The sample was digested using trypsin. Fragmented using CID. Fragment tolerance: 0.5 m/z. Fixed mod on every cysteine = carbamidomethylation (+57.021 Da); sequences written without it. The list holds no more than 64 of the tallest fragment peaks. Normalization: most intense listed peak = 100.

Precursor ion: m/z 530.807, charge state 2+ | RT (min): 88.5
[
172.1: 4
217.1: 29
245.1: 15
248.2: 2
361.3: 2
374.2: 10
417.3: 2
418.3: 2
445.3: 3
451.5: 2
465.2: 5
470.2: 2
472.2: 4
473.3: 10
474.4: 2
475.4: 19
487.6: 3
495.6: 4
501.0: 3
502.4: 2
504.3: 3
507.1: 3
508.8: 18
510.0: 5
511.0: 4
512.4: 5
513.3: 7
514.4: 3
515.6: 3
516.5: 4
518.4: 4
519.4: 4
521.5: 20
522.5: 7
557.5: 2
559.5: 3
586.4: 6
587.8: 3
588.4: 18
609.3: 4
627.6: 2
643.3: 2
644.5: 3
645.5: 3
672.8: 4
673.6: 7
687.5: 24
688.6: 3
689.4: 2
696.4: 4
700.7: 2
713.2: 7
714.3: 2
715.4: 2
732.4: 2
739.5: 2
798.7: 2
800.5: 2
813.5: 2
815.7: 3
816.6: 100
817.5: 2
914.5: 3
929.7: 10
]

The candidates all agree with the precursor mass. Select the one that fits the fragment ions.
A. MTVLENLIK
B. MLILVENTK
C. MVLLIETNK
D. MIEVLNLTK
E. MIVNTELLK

Choice D, MIEVLNLTK. b and y ions with a match: 6 for A, 7 for B, 4 for C, 15 for D and 8 for E.

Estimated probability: 99%
Marked peaks:
ion	m/z
a2	217.1
b2	245.1
y2	248.2
y3	361.3
b3	374.2
a4	445.3
b4	473.3
b4 iso1	474.4
y4	475.4
b5	586.4
y5	588.4
y6	687.5
y6 iso1	688.6
b7	813.5
y7	816.6
y7 iso1	817.5
b8	914.5
y8	929.7